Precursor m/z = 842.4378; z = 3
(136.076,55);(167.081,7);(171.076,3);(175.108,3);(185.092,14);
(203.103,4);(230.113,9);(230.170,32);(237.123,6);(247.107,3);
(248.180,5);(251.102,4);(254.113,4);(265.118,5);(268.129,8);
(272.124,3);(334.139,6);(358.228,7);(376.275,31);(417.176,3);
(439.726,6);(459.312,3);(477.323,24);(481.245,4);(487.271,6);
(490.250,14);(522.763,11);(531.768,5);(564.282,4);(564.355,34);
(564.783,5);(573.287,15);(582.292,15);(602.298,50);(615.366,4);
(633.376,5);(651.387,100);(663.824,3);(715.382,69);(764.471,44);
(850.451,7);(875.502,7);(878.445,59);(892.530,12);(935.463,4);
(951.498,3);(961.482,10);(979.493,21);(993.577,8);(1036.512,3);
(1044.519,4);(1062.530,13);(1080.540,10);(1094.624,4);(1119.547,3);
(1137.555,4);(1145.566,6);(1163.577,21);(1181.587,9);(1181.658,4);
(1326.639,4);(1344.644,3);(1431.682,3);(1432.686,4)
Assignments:
m/z 376.275: y1 +K[TMT6plex]
m/z 477.323: y2 +T
m/z 564.355: y3 +S
m/z 651.387: y4 +S
m/z 764.471: y5 +I
m/z 892.530: y6 +Q
m/z 993.577: y7 +T
m/z 1094.624: y8 +T
m/z 1181.658: y9 +S
m/z 358.228: b1 +[TMT6plex]-Q
m/z 487.271: b2 +E
m/z 602.298: b3 +D
m/z 715.382: b4 +L
m/z 878.445: b5 +Y
m/z 979.493: b6 +T
m/z 1080.540: b7 +T
m/z 1181.587: b8 +T
m/z 1344.644: b9 +Y
m/z 1431.682: b10 +S
m/z 459.312: y2-H2O
m/z 633.376: y4-H2O
m/z 875.502: y6-NH3
m/z 961.482: b6-H2O
m/z 1062.530: b7-H2O
m/z 1163.577: b8-H2O
m/z 1326.639: b9-H2O
m/z 850.451: a5
m/z 951.498: a6
m/z 175.108: internal-TT-CO
m/z 185.092: internal-TT-H2O
m/z 203.103: internal-TT
m/z 230.113: internal-TQ
m/z 237.123: internal-YT-CO
m/z 247.107: internal-YT-H2O
m/z 251.102: internal-YS
m/z 265.118: internal-YT
m/z 136.076: imm Y
m/z 230.170: cleaved tag
m/z 1432.686: b10+i
Proposed sequence: [TMT6plex]-QEDLYTTTYSTTQISSTK[TMT6plex] (confident)
Mods: a TMT 6/10/11-plex tag on the N-terminus and a TMT 6/10/11-plex tag on K18
Formula: C104[13C]8H179N23[15N]2O40
Theoretical neutral mass: 2524.2950 Da
Share of listed intensity explained: 83%
Bonds covered: 17 of 17
Protein: Short stop, isoform H (shot, A1Z9J3)
Taxon: Drosophila melanogaster

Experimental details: Biological source: Drosophila melanogaster. Experimental condition: run type: fraction series; strain: w1118; material: thorax (skeletal muscle), male; mixed conditions: age 1 week and 8 weeks; fraction: 12. The enzyme used for digestion was trypsin. Instrument used: Orbitrap Fusion. Fragmentation used: HCD.